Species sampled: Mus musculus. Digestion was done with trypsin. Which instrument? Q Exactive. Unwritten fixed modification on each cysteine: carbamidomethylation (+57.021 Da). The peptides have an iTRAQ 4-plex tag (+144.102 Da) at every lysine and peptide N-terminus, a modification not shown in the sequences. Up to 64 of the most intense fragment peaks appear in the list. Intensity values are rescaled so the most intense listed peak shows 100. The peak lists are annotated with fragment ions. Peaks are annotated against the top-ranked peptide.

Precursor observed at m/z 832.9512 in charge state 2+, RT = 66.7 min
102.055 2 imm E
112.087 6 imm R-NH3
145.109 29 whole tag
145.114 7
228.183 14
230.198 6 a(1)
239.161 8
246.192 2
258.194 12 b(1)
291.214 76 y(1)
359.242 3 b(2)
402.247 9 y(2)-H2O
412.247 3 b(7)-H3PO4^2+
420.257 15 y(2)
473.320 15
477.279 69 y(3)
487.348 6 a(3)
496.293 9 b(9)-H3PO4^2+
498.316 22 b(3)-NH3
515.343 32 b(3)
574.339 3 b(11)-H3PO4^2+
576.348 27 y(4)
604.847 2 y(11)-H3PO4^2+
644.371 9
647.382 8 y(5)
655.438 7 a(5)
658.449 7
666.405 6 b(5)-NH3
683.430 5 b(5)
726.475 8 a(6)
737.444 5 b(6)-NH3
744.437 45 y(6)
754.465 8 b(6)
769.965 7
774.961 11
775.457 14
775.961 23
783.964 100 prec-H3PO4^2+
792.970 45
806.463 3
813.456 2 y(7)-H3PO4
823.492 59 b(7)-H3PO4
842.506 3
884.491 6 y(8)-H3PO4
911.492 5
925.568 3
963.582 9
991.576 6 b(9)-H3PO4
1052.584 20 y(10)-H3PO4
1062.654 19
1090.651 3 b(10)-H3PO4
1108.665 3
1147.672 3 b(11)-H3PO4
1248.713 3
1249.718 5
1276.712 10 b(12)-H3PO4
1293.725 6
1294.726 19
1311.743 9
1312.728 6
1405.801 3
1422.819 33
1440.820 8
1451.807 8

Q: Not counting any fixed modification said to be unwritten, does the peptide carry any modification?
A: Modified: yes (phosphorylation on S7).

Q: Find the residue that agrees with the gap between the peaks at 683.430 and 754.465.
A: For a gap of 71.035, the match is alanine (A), with residue mass 71.037.

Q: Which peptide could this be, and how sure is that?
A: LTRPAAS[Phospho]PAVGEK
How sure: 0.99
Lower-ranked matches: n/a

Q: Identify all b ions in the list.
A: b1, b2, b3, b5 and b6.

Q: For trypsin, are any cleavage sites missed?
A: No missed cleavages.